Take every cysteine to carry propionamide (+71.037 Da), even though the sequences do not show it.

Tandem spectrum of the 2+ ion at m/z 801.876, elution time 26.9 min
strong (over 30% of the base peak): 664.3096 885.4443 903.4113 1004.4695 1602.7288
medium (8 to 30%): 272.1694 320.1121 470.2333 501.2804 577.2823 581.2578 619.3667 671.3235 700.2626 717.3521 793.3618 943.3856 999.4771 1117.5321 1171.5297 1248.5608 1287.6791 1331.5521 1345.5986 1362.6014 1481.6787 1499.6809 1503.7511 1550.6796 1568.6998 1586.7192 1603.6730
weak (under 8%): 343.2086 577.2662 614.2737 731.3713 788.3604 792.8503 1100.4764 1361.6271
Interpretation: CSGIGDNPGSETAAPR
Conf.: probable
Modified residues: only the fixed ones; Chemical formula: C63H103N21O26S; Monoisotopic mass: 1601.7104 Da; Organism: Homo sapiens; Neutral mass: 1601.737 Da
Peaks accounted for: y2 = 272.17 | y3 = 343.21 | y12-18(2+) = 577.27 | y14(2+) = 671.32 | b7-18 = 700.26 | y7 = 731.37 | p-18(2+) = 792.85 | p-17(2+) = 793.36 | y9 = 885.44 | y10 = 999.48 | y12 = 1171.53 | b14 = 1331.55

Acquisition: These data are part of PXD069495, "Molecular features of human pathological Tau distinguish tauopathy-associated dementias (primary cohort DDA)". Sample species: Homo sapiens. The sample: material: cerebral cortex; clinical group: Alzheimer disease; extract: sarkosyl-insoluble fraction. Protein cleavage by trypsin. Instrument: timsTOF Pro.